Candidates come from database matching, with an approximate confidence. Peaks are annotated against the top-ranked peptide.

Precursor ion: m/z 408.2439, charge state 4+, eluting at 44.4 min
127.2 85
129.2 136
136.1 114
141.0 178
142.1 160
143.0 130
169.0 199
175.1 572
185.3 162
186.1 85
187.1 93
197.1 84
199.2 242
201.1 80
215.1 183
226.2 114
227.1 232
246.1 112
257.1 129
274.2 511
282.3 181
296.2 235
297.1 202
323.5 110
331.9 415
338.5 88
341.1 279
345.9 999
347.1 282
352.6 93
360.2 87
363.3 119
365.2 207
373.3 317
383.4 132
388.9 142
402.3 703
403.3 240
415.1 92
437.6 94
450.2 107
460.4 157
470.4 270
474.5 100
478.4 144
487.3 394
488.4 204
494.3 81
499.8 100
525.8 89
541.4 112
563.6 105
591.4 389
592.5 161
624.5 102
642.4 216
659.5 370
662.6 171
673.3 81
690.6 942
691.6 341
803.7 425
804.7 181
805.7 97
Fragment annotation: y1 175.1, y2 274.2, y3 373.3, y4 487.3, y6 659.5, b3 365.2, b4 478.4, b5 591.4, b6 690.6, b6(2+) 345.9, b7 803.7, b7(2+) 402.3, b5+i 592.5, b6+i 691.6, b7+i 804.7
Proposed peptide: ARHLLVIPAGDNVVR (prob. 0.99)
PTMs: none
Precursor error: -0.6 ppm
Bond coverage: 10 of 14
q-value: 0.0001
Residues whose order the peaks leave open: A1-H3, P8-A9, G10-D11

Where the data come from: Sample: Methylorubrum extorquens PA1. Experimental condition: strain: PA1; material: bacterial cells. Cleavage enzyme: trypsin. Precursors were fragmented using HCD; instrument: Orbitrap Fusion. The fragment scans are low resolution (about ±0.5 m/z).